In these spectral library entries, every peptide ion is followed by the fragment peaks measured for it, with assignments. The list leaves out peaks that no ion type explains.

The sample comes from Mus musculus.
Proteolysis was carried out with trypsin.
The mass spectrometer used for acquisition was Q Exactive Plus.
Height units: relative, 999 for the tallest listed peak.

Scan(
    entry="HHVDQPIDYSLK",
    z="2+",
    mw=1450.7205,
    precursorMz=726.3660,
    peaks=[(110.072, 999, "immonium H"), (275.124, 632, "b2"), (835.450, 632, "y7"), (510.294, 600, "y4"), (1177.612, 519, "y10"), (129.102, 406, "y1-H2O"), (147.113, 393, "y1"), (1078.533, 378, "y9"), (136.076, 352, "immonium Y"), (356.182, 347, "b3-H2O"), (617.276, 279, "b5"), (130.086, 275, "y1-NH3"), (946.480, 106, "y8-NH3"), (347.227, 105, "y3"), (260.197, 100, "y2"), (101.071, 98, "immonium Q"), (489.223, 88, "b4"), (657.834, 79, "y11^2+"), (942.433, 69, "b8"), (1314.661, 66, "y11"), (247.131, 65, "a2"), (374.194, 64, "b3")]
)
Certainty: 0.99

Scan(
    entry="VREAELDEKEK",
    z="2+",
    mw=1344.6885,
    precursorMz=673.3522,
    peaks=[(129.102, 999, "y1-H2O"), (813.409, 941, "b7"), (942.454, 705, "b8"), (1070.548, 581, "b9"), (258.145, 467, "y2-H2O"), (276.156, 411, "y2"), (533.293, 368, "y4"), (147.113, 346, "y1"), (130.086, 255, "y1-NH3"), (600.295, 198, "b10^2+"), (404.250, 196, "y3"), (914.451, 181, "a8"), (698.380, 172, "b6"), (239.149, 172, "b2-NH3"), (515.282, 160, "y4-H2O"), (664.341, 157, "prec-H2O^2+"), (585.296, 90, "b5"), (591.289, 88, "b10-H2O^2+"), (102.055, 75, "immonium E"), (387.187, 43, "int(EKE)")]
)
Certainty: 0.99

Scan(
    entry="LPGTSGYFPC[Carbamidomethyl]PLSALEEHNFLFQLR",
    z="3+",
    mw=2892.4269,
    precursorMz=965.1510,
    peaks=[(1074.590, 999, "y8"), (1603.833, 896, "y13"), (563.329, 528, "y4"), (937.518, 525, "y7"), (1332.657, 513, "y10"), (1080.469, 495, "b10"), (258.089, 440, "int(PC[Carbamidomethyl])"), (1203.641, 381, "y9"), (1445.739, 356, "y11"), (1036.026, 351, "y17^2+"), (1516.784, 318, "y12"), (1109.554, 302, "y18^2+"), (211.143, 268, "b2")]
)
Certainty: 0.99

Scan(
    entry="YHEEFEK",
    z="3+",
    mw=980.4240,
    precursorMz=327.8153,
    peaks=[(120.081, 999, "immonium F"), (110.071, 721, "immonium H"), (129.102, 585, "y1-H2O"), (136.076, 571, "immonium Y"), (84.081, 532, "immonium K-NH3"), (258.145, 422, "y2-H2O"), (301.129, 421, "b2"), (84.045, 402, "immonium E-H2O"), (102.055, 340, "immonium E"), (147.113, 282, "y1"), (130.086, 277, "y1-NH3"), (430.172, 219, "b3"), (276.155, 96, "y2"), (273.135, 88, "a2"), (559.218, 74, "b4"), (74.061, 64, "y1^2+"), (405.209, 58, "y3-H2O"), (423.222, 55, "y3"), (378.140, 52, "int(HEE-H2O)"), (267.108, 44, "int(HE)"), (534.252, 36, "y4-H2O"), (101.108, 22, "immonium K"), (249.098, 22, "int(HE-H2O)"), (409.684, 18, "y6^2+"), (396.152, 16, "int(HEE)")]
)
Certainty: 0.99